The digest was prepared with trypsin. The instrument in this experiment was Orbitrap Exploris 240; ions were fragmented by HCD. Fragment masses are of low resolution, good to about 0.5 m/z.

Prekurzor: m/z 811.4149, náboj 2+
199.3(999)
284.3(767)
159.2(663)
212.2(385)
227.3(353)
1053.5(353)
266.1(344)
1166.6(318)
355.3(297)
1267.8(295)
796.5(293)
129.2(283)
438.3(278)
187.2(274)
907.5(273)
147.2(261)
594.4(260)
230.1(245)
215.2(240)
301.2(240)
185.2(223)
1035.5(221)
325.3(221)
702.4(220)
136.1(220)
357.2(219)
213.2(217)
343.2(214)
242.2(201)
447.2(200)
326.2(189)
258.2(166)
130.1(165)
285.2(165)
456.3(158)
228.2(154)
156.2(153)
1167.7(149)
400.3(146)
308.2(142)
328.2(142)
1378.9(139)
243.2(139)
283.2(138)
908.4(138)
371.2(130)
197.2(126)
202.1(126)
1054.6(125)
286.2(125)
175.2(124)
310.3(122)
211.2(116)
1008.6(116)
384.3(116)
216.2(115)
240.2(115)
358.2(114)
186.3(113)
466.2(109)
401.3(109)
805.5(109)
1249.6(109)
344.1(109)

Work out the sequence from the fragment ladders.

The precursor is at m/z 811.4149, its charge is 2+, and its neutral mass is 1620.815 Da.

Series: y; read from: C-terminus; start: water plus a proton (19.018):
y1 147.2: +128.2 = K/Q
y2 284.3: +137.1 = H
y3 447.2: +162.9 = Y
y4 594.4: +147.2 = F
y6 796.5: +202.1 = a gap that may be A + M, or C + V, or D + S, or T + T (this step gives no order)
y8 1053.5: +257.0 = a gap that may be A + W, or E + K/Q, or R + T (this step gives no order)
y9 1166.6: +113.1 = L/I
y10 1267.8: +101.2 = T
What is left from the last y ion to MH+: 354.0 = a gap that this step does not resolve

b series (read from the N-terminus; start 1.007, a proton):
b2 227.3: +226.3 = a gap that may be E + P, or L/I + L/I (this step gives no order)
b3 355.3: +128.0 = K/Q
b4 456.3: +101.0 = T

These singly charged ions give only part of the sequence: (226.3 Da)(K/Q)TL(257.0 Da)(202.1 Da)FYH(K/Q). Read L as L or I.

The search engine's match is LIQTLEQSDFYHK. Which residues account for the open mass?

LI accounts for the 226.3 gap (calc. 226.168).
EQ accounts for the 257.0 gap (calc. 257.101).
SD accounts for the 202.1 gap (calc. 202.059).
Peptide mass: 1620.815 Da (calculated).

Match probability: 99%
Peak assignments: 129.2 (y1-H2O), 136.1 (immonium Y), 147.2 (y1), 199.3 (a2), 227.3 (b2), 266.1 (y2-H2O), 284.3 (y2), 355.3 (b3), 438.3 (b4-H2O), 447.2 (y3), 456.3 (b4), 594.4 (y4), 796.5 (y6), 907.5 (y7-NH3), 908.4 (y7-NH3 iso1), 1035.5 (y8-H2O), 1053.5 (y8), 1054.6 (y8 iso1), 1166.6 (y9), 1167.7 (y9 iso1), 1249.6 (y10-H2O), 1267.8 (y10)